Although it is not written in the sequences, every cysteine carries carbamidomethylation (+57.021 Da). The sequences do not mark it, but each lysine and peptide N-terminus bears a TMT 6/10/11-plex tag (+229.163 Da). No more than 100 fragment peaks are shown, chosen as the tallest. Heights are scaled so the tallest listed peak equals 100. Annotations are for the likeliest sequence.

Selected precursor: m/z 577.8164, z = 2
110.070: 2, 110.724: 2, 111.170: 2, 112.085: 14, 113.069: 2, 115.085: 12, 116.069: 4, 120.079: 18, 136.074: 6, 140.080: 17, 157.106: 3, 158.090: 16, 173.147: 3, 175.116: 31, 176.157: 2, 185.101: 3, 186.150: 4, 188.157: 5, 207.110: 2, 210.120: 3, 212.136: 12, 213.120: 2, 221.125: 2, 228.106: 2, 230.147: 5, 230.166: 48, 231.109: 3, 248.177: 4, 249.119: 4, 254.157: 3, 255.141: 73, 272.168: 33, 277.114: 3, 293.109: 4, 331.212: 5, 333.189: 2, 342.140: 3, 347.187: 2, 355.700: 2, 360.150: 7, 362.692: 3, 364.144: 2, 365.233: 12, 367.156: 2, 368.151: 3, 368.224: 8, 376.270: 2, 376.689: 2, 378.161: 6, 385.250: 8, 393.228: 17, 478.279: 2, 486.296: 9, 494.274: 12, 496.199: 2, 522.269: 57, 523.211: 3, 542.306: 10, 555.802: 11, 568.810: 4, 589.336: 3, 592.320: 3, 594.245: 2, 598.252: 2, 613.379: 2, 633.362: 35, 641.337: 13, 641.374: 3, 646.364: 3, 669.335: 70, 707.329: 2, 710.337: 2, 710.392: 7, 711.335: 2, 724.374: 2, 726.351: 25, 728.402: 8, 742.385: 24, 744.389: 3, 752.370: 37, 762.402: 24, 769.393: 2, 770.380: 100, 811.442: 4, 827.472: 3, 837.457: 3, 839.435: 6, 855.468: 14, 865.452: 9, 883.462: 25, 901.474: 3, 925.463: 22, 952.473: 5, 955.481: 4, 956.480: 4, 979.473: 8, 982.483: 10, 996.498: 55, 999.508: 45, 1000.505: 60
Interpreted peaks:
- y1, 175.12
- y2, 272.17
- y3, 385.25
- y4, 486.30
- y5, 633.36
- y6, 762.40
- b1, 393.23
- b2, 522.27
- b3, 669.34
- b4, 770.38
- b5, 883.46
- y1-H2O, 157.11
- y1-NH3, 158.09
- y2-H2O, 254.16
- y2-NH3, 255.14
- y3-NH3, 368.22
- y6-H2O, 744.39
- b4-H2O, 752.37
- b5-H2O, 865.45
- a1, 365.23
- a2, 494.27
- a3, 641.34
- a4, 742.39
- a5, 855.47
- parent-H2O^2+, 568.81
- int FT-CO, 221.13
- int FT-H2O, 231.11
- int FT, 249.12
- int EF, 277.11
- int EFT-H2O, 360.15
- int EFT, 378.16
- immonium R-NH3, 112.09
- immonium F, 120.08
- immonium Y, 136.07
- tag ion, 230.17
Proposed peptides:
1. YEFTLPR, probability 0.99
Bond coverage: 6 of 6
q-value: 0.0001
Protein: Protein shisa-7 (Shisa7, Q8C3Q5)
Location: 419-425
Organism: Mus musculus
Measured neutral mass: 1153.618 Da
Residues whose order the peaks leave open: none

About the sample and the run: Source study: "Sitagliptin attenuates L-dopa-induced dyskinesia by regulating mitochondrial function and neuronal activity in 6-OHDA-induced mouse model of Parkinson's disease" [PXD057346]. The sample was prepared from Mus musculus. Conditions of this sample: run type: fraction series; material: striatum; mixed conditions: vehicle + L-dopa and sitagliptin + L-dopa; fraction: fraction 01. Digestion was done with trypsin. Instrument: Orbitrap Exploris 240, HCD.